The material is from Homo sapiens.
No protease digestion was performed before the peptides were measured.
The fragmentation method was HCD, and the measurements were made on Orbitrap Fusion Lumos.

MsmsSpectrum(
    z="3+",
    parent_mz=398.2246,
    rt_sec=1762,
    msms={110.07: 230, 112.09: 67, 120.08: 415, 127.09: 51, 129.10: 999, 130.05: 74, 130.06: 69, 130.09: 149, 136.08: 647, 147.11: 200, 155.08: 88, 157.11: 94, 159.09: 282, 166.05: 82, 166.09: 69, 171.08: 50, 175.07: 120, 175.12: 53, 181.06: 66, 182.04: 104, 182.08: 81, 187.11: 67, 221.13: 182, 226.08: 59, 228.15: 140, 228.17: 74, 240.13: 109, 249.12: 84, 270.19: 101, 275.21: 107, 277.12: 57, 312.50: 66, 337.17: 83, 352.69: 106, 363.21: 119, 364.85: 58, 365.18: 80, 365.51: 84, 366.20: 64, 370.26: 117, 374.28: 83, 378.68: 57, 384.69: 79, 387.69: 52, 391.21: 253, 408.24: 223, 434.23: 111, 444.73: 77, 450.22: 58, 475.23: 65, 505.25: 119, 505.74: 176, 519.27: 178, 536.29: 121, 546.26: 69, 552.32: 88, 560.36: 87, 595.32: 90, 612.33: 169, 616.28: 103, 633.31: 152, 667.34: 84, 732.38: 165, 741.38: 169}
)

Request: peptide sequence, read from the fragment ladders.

Since the precursor at m/z 398.2246 has charge 3+, its neutral mass is 1191.652 Da.

Beginning at water plus a proton (19.018), read the y ions from the C-terminus:
y1 147.11: +128.09 = K
y2 275.21: +128.10 = K
y3 374.28: +99.07 = V
y4 560.36: +186.08 = W
Final y -> MH+: 632.30 = residues not identified by this step

The b ions, taken from the N-terminus, build up from a proton (1.007):
b2 228.15: +227.14 = possibly A + R, or L/I + N, or Q + V (order not shown)
b3 391.21: +163.06 = Y
b4 519.27: +128.06 = Q
b5 633.31: +114.04 = N

Putting the steps together: (227.14 Da)YQNWVKK. This is not a full sequence.

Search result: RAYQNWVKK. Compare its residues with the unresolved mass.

Gap 227.14 -> RA (227.138)
The peptide's calculated mass is 1191.651 Da.

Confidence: 99%
Fragment ions:
112.09 → imm(R-NH3)
129.10 → y1-H2O
130.09 → y1-NH3
136.08 → imm(Y)
147.11 → y1
159.09 → imm(W)
228.15 → b2
275.21 → y2
363.21 → a3
374.28 → y3
391.21 → b3
519.27 → b4
560.36 → y4
616.28 → b5-NH3
633.31 → b5